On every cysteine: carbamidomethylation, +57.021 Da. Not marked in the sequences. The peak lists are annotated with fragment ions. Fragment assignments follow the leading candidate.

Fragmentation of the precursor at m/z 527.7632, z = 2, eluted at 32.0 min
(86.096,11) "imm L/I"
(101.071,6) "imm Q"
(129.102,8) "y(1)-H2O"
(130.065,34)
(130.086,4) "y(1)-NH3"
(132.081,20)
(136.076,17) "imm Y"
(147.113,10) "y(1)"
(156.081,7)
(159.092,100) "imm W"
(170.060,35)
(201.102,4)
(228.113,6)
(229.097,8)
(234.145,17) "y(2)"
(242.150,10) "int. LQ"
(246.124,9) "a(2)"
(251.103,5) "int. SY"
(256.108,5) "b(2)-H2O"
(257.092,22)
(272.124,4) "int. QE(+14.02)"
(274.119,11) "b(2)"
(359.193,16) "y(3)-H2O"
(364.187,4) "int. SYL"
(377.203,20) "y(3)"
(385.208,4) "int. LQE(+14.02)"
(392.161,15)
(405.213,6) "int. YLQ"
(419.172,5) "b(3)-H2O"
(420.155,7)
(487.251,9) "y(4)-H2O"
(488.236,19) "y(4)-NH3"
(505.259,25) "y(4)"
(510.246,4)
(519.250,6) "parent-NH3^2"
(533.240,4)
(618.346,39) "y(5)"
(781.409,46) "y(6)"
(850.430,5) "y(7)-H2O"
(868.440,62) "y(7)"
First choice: WSYLQE(+14.02)SK
ID confidence: 90%
Alternatives: none close
Chemical formula: C49H71N11O15 | Precursor mass error: -1.2 ppm | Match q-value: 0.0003

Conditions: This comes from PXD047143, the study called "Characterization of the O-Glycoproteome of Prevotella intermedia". The sample material stems from Prevotella intermedia ATCC 25611 = DSM 20706. Conditions of this sample: strain: ATCC 25611. Enzyme used for proteolysis: trypsin. The measurements were made on Orbitrap Fusion Lumos.